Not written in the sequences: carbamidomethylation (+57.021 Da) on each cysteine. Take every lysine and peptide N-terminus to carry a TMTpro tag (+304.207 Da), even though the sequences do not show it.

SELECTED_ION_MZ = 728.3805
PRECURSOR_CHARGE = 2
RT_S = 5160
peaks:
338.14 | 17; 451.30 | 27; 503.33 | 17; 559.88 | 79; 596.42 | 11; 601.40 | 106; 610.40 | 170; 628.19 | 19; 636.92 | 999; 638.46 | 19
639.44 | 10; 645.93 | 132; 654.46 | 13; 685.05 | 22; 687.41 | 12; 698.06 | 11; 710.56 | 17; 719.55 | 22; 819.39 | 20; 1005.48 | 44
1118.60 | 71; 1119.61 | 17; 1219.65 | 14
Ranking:
* NQGNTWLTAF | 85%
Modified residues: only the fixed ones
Elemental formula: C60[13C]7H99N15[15N]2O19
Calculated monoisotopic mass: 1454.7479 Da
Share of listed intensity explained: 12%
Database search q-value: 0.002
Cleavage: one end was not made by the enzyme
Labelled peaks: 338.14 (y3) | 451.30 (y4) | 819.39 (b5) | 1005.48 (b6) | 1118.60 (b7) | 1219.65 (b8) | 719.55 (precursor-H2O 2+) | 1119.61 (b7 isotope)

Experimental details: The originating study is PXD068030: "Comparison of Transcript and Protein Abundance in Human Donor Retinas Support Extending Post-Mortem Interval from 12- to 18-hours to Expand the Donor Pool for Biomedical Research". The origin of the sample is Homo sapiens. The study tested whether extending the post-mortem interval from 12 to 18 hours changes transcript and protein abundance in human donor retinas. Paired eyes from 7 donors were used: the right eye retina was preserved at 12 hours and the left eye at 18 hours. Proteins were measured by TMTpro 16-plex quantitative proteomics, with all samples in one multiplex split into high-pH fractions. Retina punches were lysed in SDS/TEAB by bead beating and sonication, then S-Trap trypsin digested and TMTpro 16-plex labelled. The mixture was split into 20 online high-pH fractions, then run on low-pH 140-min RP LC on an Orbitrap Eclipse with SPS-MS3. Experimental condition: material: retina (macular punch inferior to fovea); mixed in multiplex: post-mortem interval 12 h and 18 h, 7 donors; fraction: high pH fraction 27% acetonitrile. Cleaved with trypsin. How were the spectra acquired? On Orbitrap Eclipse, using CID. The fragment scans are low resolution (about ±0.5 m/z).